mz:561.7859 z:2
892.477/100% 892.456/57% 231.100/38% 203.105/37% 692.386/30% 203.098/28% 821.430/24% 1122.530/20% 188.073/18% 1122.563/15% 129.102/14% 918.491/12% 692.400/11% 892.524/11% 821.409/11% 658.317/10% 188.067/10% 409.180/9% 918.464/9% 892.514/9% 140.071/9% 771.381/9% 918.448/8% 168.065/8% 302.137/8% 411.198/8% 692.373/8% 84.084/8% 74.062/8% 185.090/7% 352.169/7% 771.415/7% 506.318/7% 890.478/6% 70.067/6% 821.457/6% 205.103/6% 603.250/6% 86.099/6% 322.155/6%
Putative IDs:
  TEAEARIFW | 99%
Mods: none
Molecular formula: C52H75N13O15
Precursor mass error: +6.0 ppm
Cleavages seen: 6 of 8
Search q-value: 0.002
From protein: Golgi apparatus membrane protein TVP23 homolog A (TVP23A, A6NH52)
Taxon: Homo sapiens
Residues the ladder does not order: T1-E2, A5-R6
Annotated peaks: 352.17 y2, 692.39 y5, 821.43 y6, 892.48 y7, 231.10 b2, 302.14 b3, 658.32 b6, 771.42 b7, 918.46 b8, 203.11 a2, 890.48 a8, 1122.56 prec, 86.10 imm L/I

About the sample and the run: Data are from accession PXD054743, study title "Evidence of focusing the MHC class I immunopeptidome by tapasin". The sample was sourced from Homo sapiens. Non-denaturing cell lysis, MHC class I immunoaffinity purification with pan-HLA class I antibody W6/32, acid elution of peptides, fractionation into 9 peptide pools per line; DDA on a SCIEX TripleTOF 5600+. Experimental condition: strain: LCL 721.220; material: B-lymphoblast cell line; genotype: HLA-B*44:02 with tapasin; extract: MHC class I immunoaffinity purified peptides, acid eluted; fraction: 5. Which protease was used? None; the peptides were measured undigested. MS instrument: TripleTOF 5600.